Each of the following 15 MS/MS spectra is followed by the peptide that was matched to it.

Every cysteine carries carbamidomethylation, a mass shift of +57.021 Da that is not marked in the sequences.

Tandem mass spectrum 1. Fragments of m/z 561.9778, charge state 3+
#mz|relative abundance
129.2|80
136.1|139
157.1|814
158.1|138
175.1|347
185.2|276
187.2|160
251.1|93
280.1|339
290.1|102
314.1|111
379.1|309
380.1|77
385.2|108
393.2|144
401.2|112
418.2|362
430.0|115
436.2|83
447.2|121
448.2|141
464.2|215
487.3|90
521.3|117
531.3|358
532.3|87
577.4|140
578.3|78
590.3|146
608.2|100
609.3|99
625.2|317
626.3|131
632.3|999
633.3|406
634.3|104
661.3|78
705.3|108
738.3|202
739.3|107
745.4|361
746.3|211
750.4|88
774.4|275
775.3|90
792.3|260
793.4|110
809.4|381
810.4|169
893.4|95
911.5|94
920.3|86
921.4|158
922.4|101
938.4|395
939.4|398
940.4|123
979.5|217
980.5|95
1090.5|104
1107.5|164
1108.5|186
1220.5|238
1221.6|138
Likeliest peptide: AIAAHLQSFITLQDR (99%)
PTMs: none | Elemental formula: C75H122N22O22 | Calculated monoisotopic mass: 1682.9104 Da | Error: +0.7 ppm | Bonds covered: 11 of 14
Marked peaks: a2 or y1-H2O at 157.1; y1 at 175.1; b2 at 185.2; y2 at 290.1; y3 at 418.2; a5 at 436.2; b5 at 464.2; y4 at 531.3; y4 13C at 532.3; b11^2 or b6 at 577.4; y5 at 632.3; y5 13C at 633.3; b7 at 705.3; y6 at 745.4; y6 13C at 746.3; y13^2 at 750.4; b8-H2O at 774.4; b8-H2O 13C at 775.3; b8 at 792.3; b8 13C at 793.4; b9 at 939.4; b9 13C at 940.4; y8 at 979.5; y8 13C at 980.5; y9-NH3 at 1090.5; y9 at 1107.5; y10 at 1220.5; y10 13C at 1221.6

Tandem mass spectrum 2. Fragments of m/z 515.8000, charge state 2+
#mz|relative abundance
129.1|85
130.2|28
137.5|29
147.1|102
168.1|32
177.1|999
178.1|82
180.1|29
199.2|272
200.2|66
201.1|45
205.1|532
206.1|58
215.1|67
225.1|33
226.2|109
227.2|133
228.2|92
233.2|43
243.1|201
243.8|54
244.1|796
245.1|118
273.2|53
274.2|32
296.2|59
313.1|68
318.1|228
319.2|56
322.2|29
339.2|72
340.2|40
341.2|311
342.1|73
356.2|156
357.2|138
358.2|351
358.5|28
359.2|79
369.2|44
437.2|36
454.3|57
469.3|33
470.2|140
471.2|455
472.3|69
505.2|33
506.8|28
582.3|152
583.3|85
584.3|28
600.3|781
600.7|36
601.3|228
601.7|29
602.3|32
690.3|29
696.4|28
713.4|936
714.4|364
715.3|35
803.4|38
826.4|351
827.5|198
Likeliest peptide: GFLLEINPK (99%)
PTMs: none | Elemental formula: C49H79N11O13 | Calculated monoisotopic mass: 1029.5859 Da | Error: -0.4 ppm | Bonds covered: 7 of 8
Marked peaks: y1-H2O at 129.1; y1 at 147.1; a2 at 177.1; b2 at 205.1; y2-H2O at 226.2; y2 at 244.1; b3 at 318.1; y3-NH3 at 341.2; y3 at 358.2; y4-NH3 at 454.3; y4 at 471.2; y4 13C at 472.3; prec-H2O^2 at 506.8; y5-H2O at 582.3; y5 at 600.3; y6-NH3 at 696.4; y6 at 713.4; y6 13C at 714.4; y7 at 826.4; y7 13C at 827.5

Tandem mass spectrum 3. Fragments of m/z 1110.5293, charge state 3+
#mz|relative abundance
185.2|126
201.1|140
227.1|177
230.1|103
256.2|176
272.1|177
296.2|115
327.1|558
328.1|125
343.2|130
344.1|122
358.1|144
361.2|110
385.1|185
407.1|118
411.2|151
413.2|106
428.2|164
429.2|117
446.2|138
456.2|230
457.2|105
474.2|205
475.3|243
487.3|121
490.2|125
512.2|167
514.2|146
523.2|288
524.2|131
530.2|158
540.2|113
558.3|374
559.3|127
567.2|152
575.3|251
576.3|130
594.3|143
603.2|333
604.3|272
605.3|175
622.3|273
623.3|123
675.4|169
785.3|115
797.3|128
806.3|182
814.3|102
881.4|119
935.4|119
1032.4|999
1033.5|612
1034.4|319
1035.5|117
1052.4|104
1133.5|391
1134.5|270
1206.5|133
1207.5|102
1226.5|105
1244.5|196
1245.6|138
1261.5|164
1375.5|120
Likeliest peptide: ALAEAFPNDPVVGEEDATELQTPEMAENLTK (99%)
PTMs: none | Elemental formula: C143H225N35O54S | Calculated monoisotopic mass: 3328.5657 Da | Error: +0.1 ppm | Bonds covered: 15 of 30
Marked peaks: b2 at 185.2; y2-H2O at 230.1; b3 at 256.2; y3-H2O at 343.2; y3 at 361.2; b4 at 385.1; a5 at 428.2; b5 at 456.2; y4 at 475.3; y10^2 at 567.2; b6 at 603.2; y5 at 604.3; y6 at 675.4; b8-NH3 at 797.3; y7 at 806.3; b8 at 814.3; y8 at 935.4; y9 at 1032.4; y9 13C at 1033.5; y10 at 1133.5; y10 13C at 1134.5; b12-H2O at 1206.5; b12-H2O 13C at 1207.5; y11 at 1261.5

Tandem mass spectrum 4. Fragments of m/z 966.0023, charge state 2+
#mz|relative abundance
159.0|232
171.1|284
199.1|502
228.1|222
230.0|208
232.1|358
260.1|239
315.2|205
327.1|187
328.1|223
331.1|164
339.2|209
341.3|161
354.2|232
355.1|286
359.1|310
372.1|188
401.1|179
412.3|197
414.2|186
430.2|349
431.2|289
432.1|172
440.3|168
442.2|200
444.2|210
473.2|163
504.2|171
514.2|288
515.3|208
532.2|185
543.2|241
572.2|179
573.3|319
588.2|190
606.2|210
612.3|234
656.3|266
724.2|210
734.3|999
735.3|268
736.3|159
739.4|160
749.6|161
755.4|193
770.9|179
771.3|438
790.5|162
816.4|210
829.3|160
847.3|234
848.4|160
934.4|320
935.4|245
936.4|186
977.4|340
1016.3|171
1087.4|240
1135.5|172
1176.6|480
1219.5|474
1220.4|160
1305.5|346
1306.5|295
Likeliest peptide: VVLNSIEELSIGATDNEK (90%)
PTMs: none | Elemental formula: C82H139N21O32 | Calculated monoisotopic mass: 1929.9895 Da | Error: +0.3 ppm | Bonds covered: 7 of 17
Marked peaks: a2 at 171.1; b2 at 199.1; y5 at 606.2; y7 at 734.3; y7 13C at 735.3; b7 at 755.4; y8 at 847.3; y8 13C at 848.4; y9 at 934.4; y9 13C at 935.4; y11 at 1176.6; y12 at 1305.5; y12 13C at 1306.5

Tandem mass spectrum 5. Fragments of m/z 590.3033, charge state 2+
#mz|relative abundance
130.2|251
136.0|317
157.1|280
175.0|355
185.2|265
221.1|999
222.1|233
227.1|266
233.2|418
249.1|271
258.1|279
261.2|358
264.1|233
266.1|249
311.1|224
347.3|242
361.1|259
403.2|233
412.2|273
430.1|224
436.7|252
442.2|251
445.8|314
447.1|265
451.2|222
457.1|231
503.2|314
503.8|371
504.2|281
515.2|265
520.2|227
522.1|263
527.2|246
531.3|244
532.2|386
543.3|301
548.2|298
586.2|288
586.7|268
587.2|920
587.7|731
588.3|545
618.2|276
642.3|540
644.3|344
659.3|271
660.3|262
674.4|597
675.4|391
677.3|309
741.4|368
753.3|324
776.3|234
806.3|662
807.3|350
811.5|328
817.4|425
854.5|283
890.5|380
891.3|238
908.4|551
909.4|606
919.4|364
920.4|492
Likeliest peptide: IFIEETGNTR (99%)
PTMs: none | Elemental formula: C51H82N14O18 | Calculated monoisotopic mass: 1178.5932 Da | Error: -0.9 ppm | Bonds covered: 6 of 9
Marked peaks: y1-H2O at 157.1; y1 at 175.0; a2 at 233.2; y2-H2O at 258.1; b2 at 261.2; y4-NH3 at 430.1; y4 at 447.1; b4 at 503.2; y5 at 548.2; y6-H2O at 659.3; y6 at 677.3; y7 at 806.3; y7 13C at 807.3; y8 at 919.4

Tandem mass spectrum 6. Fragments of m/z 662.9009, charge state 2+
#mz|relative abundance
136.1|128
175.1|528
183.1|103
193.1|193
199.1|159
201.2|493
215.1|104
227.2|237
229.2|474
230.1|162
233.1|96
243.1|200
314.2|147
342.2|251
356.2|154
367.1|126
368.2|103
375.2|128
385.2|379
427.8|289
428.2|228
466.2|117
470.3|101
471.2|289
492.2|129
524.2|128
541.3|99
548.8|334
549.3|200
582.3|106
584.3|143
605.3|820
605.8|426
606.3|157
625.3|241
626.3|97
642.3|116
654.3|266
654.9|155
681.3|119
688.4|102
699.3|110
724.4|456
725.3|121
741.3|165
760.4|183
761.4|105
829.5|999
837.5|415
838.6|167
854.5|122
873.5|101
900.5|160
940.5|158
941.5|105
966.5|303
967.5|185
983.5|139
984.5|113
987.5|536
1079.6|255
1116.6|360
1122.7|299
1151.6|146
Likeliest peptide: DILELVTRPLR (99%)
PTMs: none | Elemental formula: C59H105N17O17 | Calculated monoisotopic mass: 1323.7874 Da | Error: -0.1 ppm | Bonds covered: 9 of 10
Marked peaks: y1 at 175.1; a2 at 201.2; b2 at 229.2; a3 at 314.2; b3 at 342.2; y3 at 385.2; y7^2 at 427.8; b4 at 471.2; y4 at 541.3; y9^2 at 548.8; b5 at 584.3; y10^2 at 605.3; y5-NH3 at 625.3; y5-NH3 13C at 626.3; y5 at 642.3; y6-NH3 at 724.4; y6-NH3 13C at 725.3; y6 at 741.3; y7-NH3 at 837.5; y7-NH3 13C at 838.6; y7 at 854.5; b8 at 940.5; b8 13C at 941.5; y8 at 983.5; y9-NH3 at 1079.6; a10 at 1122.7

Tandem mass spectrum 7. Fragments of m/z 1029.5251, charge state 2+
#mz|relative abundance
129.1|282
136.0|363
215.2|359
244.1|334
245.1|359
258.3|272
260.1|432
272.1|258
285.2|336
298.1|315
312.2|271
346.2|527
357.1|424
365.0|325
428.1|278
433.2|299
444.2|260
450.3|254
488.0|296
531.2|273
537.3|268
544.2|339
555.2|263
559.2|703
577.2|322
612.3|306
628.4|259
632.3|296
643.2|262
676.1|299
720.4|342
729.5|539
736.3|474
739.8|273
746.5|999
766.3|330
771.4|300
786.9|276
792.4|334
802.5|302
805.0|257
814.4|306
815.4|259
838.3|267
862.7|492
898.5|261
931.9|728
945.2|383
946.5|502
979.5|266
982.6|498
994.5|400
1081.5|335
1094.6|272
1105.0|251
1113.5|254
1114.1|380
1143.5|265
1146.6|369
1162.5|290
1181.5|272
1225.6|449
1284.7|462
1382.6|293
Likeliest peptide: [Gln->pyro-Glu]-QYASGSVVHSLILSDEELK (99%)
PTMs: cyclisation to pyroglutamate on the N-terminus | Elemental formula: C91H144N22O32 | Calculated monoisotopic mass: 2057.0317 Da | Error: +1.9 ppm | Bonds covered: 9 of 18
Marked peaks: y1-H2O at 129.1; Y immonium at 136.0; y2 at 260.1; b3 at 346.2; b4 at 433.2; b6-H2O at 559.2; b6 at 577.2; y6 at 720.4; y8 at 946.5; b11-H2O at 1094.6; y10 at 1146.6; b12 at 1225.6; y12 at 1382.6

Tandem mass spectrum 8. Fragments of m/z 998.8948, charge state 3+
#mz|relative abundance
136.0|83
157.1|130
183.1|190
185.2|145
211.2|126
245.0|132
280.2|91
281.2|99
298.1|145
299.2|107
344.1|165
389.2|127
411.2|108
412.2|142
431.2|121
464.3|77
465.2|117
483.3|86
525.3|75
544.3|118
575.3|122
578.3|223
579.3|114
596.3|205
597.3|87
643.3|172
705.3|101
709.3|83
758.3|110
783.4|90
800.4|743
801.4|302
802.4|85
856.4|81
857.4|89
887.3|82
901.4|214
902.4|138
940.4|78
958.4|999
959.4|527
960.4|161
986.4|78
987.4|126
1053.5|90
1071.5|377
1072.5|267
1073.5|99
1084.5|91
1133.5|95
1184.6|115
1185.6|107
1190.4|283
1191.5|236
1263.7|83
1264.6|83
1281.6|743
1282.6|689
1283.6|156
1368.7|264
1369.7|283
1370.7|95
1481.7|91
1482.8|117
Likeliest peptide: AINPSIIFQVSPFVISPILGTPQGETIR (99%)
PTMs: none | Elemental formula: C139H224N34O39 | Calculated monoisotopic mass: 2993.6590 Da | Error: +1.2 ppm | Bonds covered: 15 of 27
Marked peaks: a2 or y1-H2O at 157.1; b2 at 185.2; b3-H2O at 281.2; y3 at 389.2; b5-H2O at 465.2; b5 at 483.3; y5 at 575.3; b6-H2O at 578.3; b6 at 596.3; b6 13C at 597.3; b7 at 709.3; y7-NH3 at 783.4; y7 at 800.4; y7 13C at 801.4; b8 at 856.4; b16^2 at 857.4; y8 at 901.4; y8 13C at 902.4; y9-H2O at 940.4; y9 at 958.4; y9 13C at 959.4; y10-H2O at 1053.5; y10 at 1071.5; y10 13C at 1072.5; y11 at 1184.6; y11 13C at 1185.6; y12-H2O at 1263.7; y12-NH3 at 1264.6; y12 at 1281.6; y12 13C at 1282.6; y13 at 1368.7; y13 13C at 1369.7; y14 at 1481.7

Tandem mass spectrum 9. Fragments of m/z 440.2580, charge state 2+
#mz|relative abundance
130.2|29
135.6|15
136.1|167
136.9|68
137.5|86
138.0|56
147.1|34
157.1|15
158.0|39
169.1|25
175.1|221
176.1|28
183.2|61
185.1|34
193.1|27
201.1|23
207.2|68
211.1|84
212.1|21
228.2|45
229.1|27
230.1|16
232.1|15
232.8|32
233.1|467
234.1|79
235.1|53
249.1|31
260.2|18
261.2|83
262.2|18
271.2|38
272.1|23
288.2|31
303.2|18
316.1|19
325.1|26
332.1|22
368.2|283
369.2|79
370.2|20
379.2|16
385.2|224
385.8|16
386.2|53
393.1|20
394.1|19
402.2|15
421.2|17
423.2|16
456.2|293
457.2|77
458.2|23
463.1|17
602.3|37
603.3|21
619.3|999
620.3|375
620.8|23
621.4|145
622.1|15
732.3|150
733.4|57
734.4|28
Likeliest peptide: FLYAPLR (99%)
PTMs: none | Elemental formula: C44H66N10O9 | Calculated monoisotopic mass: 878.5014 Da | Error: +0.0 ppm | Bonds covered: 6 of 6
Marked peaks: Y immonium at 136.1; y1-NH3 at 158.0; y1 at 175.1; a2 at 233.1; b2 at 261.2; y2-NH3 at 271.2; y2 at 288.2; y3-NH3 at 368.2; y3-NH3 13C at 369.2; y3 at 385.2; y4 at 456.2; y4 13C at 457.2; y5-NH3 at 602.3; y5 at 619.3; y5 13C at 620.3; y6 at 732.3; y6 13C at 733.4

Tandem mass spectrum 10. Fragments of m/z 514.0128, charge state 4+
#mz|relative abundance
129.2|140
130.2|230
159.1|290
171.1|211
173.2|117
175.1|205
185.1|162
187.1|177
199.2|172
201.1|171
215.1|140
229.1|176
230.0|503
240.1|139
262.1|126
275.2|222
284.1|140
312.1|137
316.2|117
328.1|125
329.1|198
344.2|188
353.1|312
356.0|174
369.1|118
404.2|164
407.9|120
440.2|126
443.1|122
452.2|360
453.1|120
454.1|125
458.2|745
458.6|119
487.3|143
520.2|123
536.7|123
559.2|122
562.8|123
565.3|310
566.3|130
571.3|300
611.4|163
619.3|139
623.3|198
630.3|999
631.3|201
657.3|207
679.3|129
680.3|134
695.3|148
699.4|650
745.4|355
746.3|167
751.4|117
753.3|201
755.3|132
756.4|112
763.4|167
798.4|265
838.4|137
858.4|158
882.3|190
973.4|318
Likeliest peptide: NTHVIMGEVVDIDPEEKK (99%)
PTMs: none | Elemental formula: C88H145N23O31S | Calculated monoisotopic mass: 2052.0198 Da | Error: +1.1 ppm | Bonds covered: 12 of 17
Marked peaks: y2 at 275.2; b3 at 353.1; y3 at 404.2; b4 at 452.2; b4 13C at 453.1; y8^2 at 487.3; y9^2 at 536.7; b5 at 565.3; b5 13C at 566.3; y5 at 630.3; y5 13C at 631.3; y12^2 or b6-NH3 at 679.3; y6 at 745.4; y6 13C at 746.3; b7 at 753.3; y7 at 858.4; b8 at 882.3; y8 at 973.4

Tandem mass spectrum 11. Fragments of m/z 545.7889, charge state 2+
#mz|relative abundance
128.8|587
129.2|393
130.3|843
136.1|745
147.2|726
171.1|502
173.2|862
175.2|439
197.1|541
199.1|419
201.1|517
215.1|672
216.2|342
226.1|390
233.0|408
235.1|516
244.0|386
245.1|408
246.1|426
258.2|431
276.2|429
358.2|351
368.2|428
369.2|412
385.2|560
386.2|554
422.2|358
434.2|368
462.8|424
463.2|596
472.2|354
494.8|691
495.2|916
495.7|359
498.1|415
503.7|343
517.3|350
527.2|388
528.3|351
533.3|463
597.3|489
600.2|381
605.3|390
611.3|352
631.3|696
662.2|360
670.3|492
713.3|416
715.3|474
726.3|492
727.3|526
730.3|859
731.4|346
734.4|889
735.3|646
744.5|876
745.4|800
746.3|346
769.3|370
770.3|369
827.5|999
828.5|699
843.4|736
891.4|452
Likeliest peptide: SGIVHVM[Oxidation]FGK (90%)
PTMs: oxidation on M7 | Elemental formula: C49H79N13O13S | Calculated monoisotopic mass: 1089.5641 Da | Error: -0.8 ppm | Bonds covered: 5 of 9
Marked peaks: y1 at 147.2; b3 at 258.2; y4 at 498.1; y5 at 597.3; y6 at 734.4

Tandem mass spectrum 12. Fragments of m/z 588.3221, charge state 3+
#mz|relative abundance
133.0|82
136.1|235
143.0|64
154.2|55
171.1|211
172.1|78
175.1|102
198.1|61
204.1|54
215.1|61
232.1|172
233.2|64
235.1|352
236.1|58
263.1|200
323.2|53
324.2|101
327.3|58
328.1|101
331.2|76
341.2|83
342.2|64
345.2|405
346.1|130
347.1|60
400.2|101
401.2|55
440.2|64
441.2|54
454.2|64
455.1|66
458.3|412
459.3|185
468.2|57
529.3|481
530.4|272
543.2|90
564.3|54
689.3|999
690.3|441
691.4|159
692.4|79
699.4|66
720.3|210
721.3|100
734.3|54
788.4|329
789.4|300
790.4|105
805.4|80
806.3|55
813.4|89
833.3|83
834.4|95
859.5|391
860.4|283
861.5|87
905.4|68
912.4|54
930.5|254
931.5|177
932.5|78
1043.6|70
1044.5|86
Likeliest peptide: VYLGSAELAAVCALLGR (99%)
PTMs: only the fixed ones | Elemental formula: C78H131N21O23S | Calculated monoisotopic mass: 1761.9447 Da | Error: -0.2 ppm | Bonds covered: 11 of 16
Marked peaks: Y immonium at 136.1; y1 at 175.1; y2-NH3 at 215.1; y2 at 232.1; a2 at 235.1; b2 at 263.1; y3-H2O at 327.3; y3-NH3 at 328.1; y3 at 345.2; y4-H2O at 440.2; y4 at 458.3; y5 at 529.3; y6 at 689.3; y6 13C at 690.3; b7 at 720.3; b7 13C at 721.3; y7 at 788.4; b8 at 833.3; y8 at 859.5; y9 at 930.5; y9 13C at 931.5; y10 at 1043.6

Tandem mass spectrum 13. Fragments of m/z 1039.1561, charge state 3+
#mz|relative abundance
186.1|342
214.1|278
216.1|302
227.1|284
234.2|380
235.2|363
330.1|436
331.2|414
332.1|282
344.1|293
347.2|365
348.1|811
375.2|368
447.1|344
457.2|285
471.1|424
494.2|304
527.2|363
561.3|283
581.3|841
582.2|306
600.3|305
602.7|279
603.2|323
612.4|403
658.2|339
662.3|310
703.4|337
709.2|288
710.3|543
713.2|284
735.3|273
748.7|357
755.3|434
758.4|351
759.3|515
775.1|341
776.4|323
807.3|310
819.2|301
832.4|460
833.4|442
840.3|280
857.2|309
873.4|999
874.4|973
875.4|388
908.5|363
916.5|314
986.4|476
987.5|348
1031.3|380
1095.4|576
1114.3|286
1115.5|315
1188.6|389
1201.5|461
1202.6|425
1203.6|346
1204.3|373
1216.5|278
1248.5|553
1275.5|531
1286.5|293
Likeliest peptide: NVGGTDMTVSSPSYVFGSQSQIYESFLSK (99%)
PTMs: none | Elemental formula: C137H207N33O48S | Calculated monoisotopic mass: 3114.4492 Da | Error: -0.9 ppm | Bonds covered: 12 of 28
Marked peaks: a2 at 186.1; b2 at 214.1; y2 at 234.2; y3 at 347.2; y4 at 494.2; y5 at 581.3; y5 13C at 582.2; y12^2 at 709.2; y6 at 710.3; y7 at 873.4; y8 at 986.4; y8 13C at 987.5; y9 at 1114.3; y10 at 1201.5; y10 13C at 1202.6; b13-NH3 at 1216.5; y23^2 at 1286.5

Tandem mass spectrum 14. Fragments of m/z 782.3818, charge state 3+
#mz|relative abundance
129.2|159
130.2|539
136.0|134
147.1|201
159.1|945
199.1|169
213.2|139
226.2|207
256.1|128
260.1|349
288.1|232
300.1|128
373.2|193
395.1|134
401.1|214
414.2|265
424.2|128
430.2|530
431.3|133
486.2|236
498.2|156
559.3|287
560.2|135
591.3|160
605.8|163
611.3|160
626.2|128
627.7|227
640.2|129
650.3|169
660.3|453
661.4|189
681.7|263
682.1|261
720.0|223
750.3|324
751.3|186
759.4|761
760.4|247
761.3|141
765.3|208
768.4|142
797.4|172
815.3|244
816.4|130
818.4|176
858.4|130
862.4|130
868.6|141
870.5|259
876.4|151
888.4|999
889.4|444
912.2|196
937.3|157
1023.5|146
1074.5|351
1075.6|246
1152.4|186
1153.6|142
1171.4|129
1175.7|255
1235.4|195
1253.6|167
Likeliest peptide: EPKPNSDWSETWEVTEGLIK (99%)
PTMs: none | Elemental formula: C105H157N25O36 | Calculated monoisotopic mass: 2344.1223 Da | Error: +0.5 ppm | Bonds covered: 11 of 19
Marked peaks: y1 at 147.1; W immonium at 159.1; a2 at 199.1; y2 at 260.1; y3 at 373.2; a4 at 424.2; y4 at 430.2; y4 13C at 431.3; y5 at 559.3; y5 13C at 560.2; y6 at 660.3; y6 13C at 661.4; b7-H2O at 750.3; b7-H2O 13C at 751.3; y7 at 759.4; y7 13C at 760.4; b7 at 768.4; y8-H2O at 870.5; y8 at 888.4; y8 13C at 889.4; b8-NH3 at 937.3; b9-H2O at 1023.5; y9 at 1074.5; y9 13C at 1075.6; b10-H2O at 1152.4; b10-H2O 13C at 1153.6; y10 at 1175.7

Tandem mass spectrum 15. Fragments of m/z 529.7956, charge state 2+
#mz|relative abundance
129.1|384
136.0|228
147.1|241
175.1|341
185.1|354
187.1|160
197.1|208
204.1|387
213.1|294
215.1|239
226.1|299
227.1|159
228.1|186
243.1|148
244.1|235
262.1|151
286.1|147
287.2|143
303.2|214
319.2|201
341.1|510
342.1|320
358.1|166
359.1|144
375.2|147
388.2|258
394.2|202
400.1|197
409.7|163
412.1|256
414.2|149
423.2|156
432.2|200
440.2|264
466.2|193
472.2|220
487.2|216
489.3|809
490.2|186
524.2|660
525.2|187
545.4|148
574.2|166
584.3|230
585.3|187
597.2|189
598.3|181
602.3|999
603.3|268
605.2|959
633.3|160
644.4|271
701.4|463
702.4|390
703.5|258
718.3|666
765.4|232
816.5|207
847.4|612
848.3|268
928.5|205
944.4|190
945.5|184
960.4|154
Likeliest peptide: ENLSQAIVGK (90%)
PTMs: none | Elemental formula: C45H79N13O16 | Calculated monoisotopic mass: 1057.5768 Da | Error: -0.1 ppm | Bonds covered: 6 of 9
Marked peaks: y1-H2O at 129.1; y1 at 147.1; y2-NH3 at 187.1; y2 at 204.1; b2-H2O at 226.1; b2 at 244.1; y3-NH3 at 286.1; y3 at 303.2; y5 at 487.2; y7 at 702.4

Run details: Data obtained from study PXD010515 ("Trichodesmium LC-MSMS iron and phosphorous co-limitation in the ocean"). The sample was sourced from Trichodesmium erythraeum IMS101. Sample conditions: strain: IMS101. Proteins were digested with trypsin. Data acquired on Orbitrap Fusion. Fragment m/z values are accurate only to about 0.5.